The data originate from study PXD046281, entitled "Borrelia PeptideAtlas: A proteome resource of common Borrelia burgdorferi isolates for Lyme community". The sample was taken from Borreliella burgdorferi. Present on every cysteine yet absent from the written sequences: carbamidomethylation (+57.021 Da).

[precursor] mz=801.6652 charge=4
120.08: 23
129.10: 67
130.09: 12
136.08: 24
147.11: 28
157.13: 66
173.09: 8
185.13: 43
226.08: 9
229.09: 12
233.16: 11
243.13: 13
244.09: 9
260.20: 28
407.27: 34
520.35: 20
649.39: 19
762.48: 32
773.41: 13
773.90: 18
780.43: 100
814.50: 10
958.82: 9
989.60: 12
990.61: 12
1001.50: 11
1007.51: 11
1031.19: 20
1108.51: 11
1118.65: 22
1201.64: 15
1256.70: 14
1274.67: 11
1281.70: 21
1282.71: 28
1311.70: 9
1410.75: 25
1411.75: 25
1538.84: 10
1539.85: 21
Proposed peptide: no confident match
Neutral mass: 3202.632 Da